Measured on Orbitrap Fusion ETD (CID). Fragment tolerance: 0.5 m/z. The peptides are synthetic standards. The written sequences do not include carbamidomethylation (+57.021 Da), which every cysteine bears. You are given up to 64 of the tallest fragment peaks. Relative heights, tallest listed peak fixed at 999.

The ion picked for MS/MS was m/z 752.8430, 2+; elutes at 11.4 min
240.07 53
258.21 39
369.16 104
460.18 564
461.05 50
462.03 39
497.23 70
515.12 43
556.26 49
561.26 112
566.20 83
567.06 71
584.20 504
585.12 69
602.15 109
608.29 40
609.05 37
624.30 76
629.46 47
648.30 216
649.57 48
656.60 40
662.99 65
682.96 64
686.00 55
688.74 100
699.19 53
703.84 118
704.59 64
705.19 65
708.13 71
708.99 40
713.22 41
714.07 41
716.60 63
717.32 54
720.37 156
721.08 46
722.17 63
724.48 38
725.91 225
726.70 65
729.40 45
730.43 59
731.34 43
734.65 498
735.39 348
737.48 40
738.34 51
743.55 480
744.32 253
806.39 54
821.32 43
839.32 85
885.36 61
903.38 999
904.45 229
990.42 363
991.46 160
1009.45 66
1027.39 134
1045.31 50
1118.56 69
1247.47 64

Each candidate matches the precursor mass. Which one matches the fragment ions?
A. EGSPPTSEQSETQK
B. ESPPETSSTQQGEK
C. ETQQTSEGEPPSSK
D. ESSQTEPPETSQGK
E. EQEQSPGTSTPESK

Option: E; peptide: EQEQSPGTSTPESK.

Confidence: 0.99
Fragment annotation: 460.18 is y4, 561.26 is y5, 648.30 is y6, 806.39 is y8, 903.38 is y9, 990.42 is y10, 1118.56 is y11, 1247.47 is y12, 624.30 is y12²⁺, 688.74 is y13²⁺, 258.21 is b2, 515.12 is b4, 602.15 is b5, 699.19 is b6, 1045.31 is b10, 885.36 is y9-H2O, 240.07 is b2-H2O, 369.16 is b3-H2O, 497.23 is b4-H2O, 584.20 is b5-H2O, 738.34 is b7-H2O, 839.32 is b8-H2O, 1027.39 is b10-H2O, 743.55 is precursor-H2O²⁺, 461.05 is y4 M+1, 904.45 is y9 M+1, 991.46 is y10 M+1